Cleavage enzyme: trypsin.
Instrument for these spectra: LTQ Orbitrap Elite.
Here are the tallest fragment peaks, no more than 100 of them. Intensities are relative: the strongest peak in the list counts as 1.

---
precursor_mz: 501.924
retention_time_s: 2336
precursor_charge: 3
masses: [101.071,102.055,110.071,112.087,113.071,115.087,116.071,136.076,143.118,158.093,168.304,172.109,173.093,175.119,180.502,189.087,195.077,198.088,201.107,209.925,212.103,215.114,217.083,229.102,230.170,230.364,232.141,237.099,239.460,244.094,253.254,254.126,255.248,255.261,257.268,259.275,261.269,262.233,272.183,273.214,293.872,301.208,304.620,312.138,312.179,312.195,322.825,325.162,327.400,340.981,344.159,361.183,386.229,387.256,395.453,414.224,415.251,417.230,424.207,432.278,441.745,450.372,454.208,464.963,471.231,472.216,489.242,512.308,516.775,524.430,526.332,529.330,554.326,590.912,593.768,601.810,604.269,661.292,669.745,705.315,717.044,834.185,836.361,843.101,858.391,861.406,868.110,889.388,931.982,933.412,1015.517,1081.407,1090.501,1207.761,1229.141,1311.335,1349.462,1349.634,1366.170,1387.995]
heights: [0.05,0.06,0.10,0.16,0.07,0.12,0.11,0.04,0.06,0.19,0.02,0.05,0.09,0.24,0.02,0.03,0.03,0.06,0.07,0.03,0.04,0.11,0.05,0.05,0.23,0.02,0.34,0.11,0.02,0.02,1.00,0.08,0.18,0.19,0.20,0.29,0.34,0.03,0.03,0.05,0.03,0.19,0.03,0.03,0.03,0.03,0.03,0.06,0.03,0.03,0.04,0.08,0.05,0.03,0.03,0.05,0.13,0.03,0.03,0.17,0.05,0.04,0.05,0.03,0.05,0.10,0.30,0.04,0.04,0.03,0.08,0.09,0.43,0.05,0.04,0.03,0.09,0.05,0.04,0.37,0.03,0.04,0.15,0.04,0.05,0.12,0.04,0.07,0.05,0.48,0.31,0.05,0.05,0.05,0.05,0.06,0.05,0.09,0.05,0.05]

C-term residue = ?
Arginine [R].

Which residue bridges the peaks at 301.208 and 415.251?
Delta = 114.043; match: asparagine (N) (residue mass 114.043).

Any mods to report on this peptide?
Yes; a TMT 6/10/11-plex tag on the N-terminus.

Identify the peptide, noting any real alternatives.
[+229.1629]-ANRPMTDQEGR (99%)

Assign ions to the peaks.
101.071 imm Q; 102.055 imm E; 112.087 imm R-NH3; 158.093 y1-NH3; 175.119 y1; 215.114 y2-NH3; 230.170 cleaved tag; 232.141 y2; 273.214 a1; 301.208 b1; 344.159 y3-NH3; 361.183 y3; 387.256 a2; 415.251 b2; 441.745 b6-H2O++; 471.231 y4-H2O; 472.216 y4-NH3; 489.242 y4; 554.326 b3-NH3; 593.768 y10-NH3++; 604.269 y5; 705.315 y6; 836.361 y7; 933.412 y8; 1015.517 b7

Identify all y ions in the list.
y1, y2, y3, y4, y5, y6, y7 and y8.

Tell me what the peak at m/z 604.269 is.
The peak at m/z 604.269 belongs to y5, i.e. the last 5 residues (DQEGR), charge 1+.

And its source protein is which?
U5 small nuclear ribonucleoprotein 200 kDa helicase (MGAL_10B073814, A0A8B6CVL6), residues 1700 to 1710.